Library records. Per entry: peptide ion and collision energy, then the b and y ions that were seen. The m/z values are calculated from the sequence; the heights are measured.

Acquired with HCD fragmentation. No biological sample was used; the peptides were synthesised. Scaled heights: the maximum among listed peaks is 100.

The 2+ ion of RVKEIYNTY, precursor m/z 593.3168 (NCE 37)
182.081 77 y1
256.177 14 b2
257.161 5 b4(2+)
283.129 72 y2
313.703 11 b5(2+)
384.272 28 b3
395.235 13 b6(2+)
397.172 3 y3
452.256 11 b7(2+)
502.780 6 b8(2+)
513.314 100 b4
626.398 61 b5
789.462 60 b6
903.505 64 b7
1004.552 4 b8

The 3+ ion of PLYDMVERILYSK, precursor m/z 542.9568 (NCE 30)
147.113 9 y1
211.144 20 b2
234.145 16 y2
374.207 2 b3
397.208 10 y3
489.234 3 b4
502.747 5 b8(2+)
504.298 2 y8(2+)
510.292 3 y4
559.289 7 b9(2+)
569.818 17 y9(2+)
615.831 3 b10(2+)
627.332 18 y10(2+)
708.863 100 y11(2+)
765.405 48 y12(2+)
779.477 2 y6
908.520 4 y7
1007.588 4 y8
1138.629 3 y9
1230.655 2 b10
1253.656 4 y10

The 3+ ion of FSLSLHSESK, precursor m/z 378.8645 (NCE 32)
147.113 36 y1
234.145 87 y2
235.108 18 b2
294.143 47 y5(2+)
350.685 17 y6(2+)
363.187 11 y3
394.201 38 y7(2+)
450.219 98 y4
450.743 16 y8(2+)
451.224 17 b8(2+)
494.259 8 y9(2+)
587.278 99 y5
700.362 27 y6
787.394 100 y7
900.479 2 y8

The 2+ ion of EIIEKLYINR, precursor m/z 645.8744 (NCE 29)
175.119 10 y1
243.134 80 b2
289.162 12 y2
356.218 17 b3
402.246 17 y3
403.748 24 y6(2+)
468.269 14 y7(2+)
485.261 10 b4
524.811 71 y8(2+)
565.309 75 y4
581.353 18 y9(2+)
613.356 5 b5
678.393 100 y5
726.440 14 b6
806.488 73 y6
889.503 4 b7
935.531 92 y7
1048.615 60 y8

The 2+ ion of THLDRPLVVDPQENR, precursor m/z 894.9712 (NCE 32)
175.119 5 y1
239.114 5 b2
289.162 7 y2
352.198 1 b3
623.326 5 b5
643.316 100 y5
661.862 9 y11(2+)
1031.600 1 b9
1146.627 67 b10
1166.616 5 y10
1500.781 2 b13

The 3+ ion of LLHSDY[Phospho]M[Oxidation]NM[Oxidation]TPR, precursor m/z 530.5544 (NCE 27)
175.119 30 y1
227.175 12 b2
272.172 100 y2
317.652 17 y5(2+)
364.234 26 b3
373.219 78 y3
391.170 14 y6(2+)
405.165 23 b6(2+)
478.683 37 b7(2+)
520.255 43 y4
535.704 25 b8(2+)
566.293 19 b5
609.222 25 b9(2+)
634.298 44 y5
809.323 52 b6
956.358 15 b7
1070.401 14 b8

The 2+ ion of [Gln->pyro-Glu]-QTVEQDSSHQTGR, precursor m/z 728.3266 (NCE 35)
175.119 13 y1
213.087 3 b2
232.140 31 y2
312.155 24 b3
333.188 66 y3
343.172 5 y6(2+)
386.688 15 y7(2+)
441.198 31 b4
444.202 15 y8(2+)
461.247 68 y4
508.231 21 y9(2+)
569.257 5 b5
572.753 29 y10(2+)
598.306 52 y5
622.287 11 y11(2+)
672.811 1 y12(2+)
684.284 10 b6
685.338 45 y6
771.316 3 b7
772.370 86 y7
887.397 100 y8
995.406 7 b9
1015.455 52 y9
1123.465 9 b10
1144.498 29 y10
1224.513 3 b11
1281.534 1 b12

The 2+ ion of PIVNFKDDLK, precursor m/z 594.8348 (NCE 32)
147.113 34 y1
211.144 93 b2
260.197 71 y2
310.213 19 b3
375.224 9 y3
424.255 12 b4
440.232 5 y7(2+)
465.240 5 b8(2+)
489.766 20 y8(2+)
490.251 21 y4
546.308 13 y9(2+)
571.324 7 b5
618.346 15 y5
699.419 3 b6
765.414 21 y6
814.446 7 b7
879.457 49 y7
929.473 36 b8
978.525 100 y8
1042.557 7 b9
1091.609 15 y9

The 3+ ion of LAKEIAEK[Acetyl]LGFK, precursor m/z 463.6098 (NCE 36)
147.113 50 y1
185.128 14 b2
232.647 2 y4(2+)
294.181 31 y2
313.223 10 b3
317.700 2 y5(2+)
351.203 100 y3
442.266 55 b4
464.287 78 y4
555.350 21 b5
602.850 5 y10(2+)
626.387 13 b6
634.392 47 y5
755.430 8 b7
763.435 34 y6
834.472 32 y7
925.535 4 b8
947.556 18 y8
1076.599 23 y9

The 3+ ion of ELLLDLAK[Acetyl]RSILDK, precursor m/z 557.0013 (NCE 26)
147.113 2 y1
243.134 8 b2
262.140 3 y2
356.218 2 b3
366.224 1 y6(2+)
375.224 2 y3
451.277 4 y7(2+)
486.795 10 y8(2+)
543.338 23 y9(2+)
600.851 100 y10(2+)
657.393 90 y11(2+)
713.935 59 y12(2+)
770.477 2 y13(2+)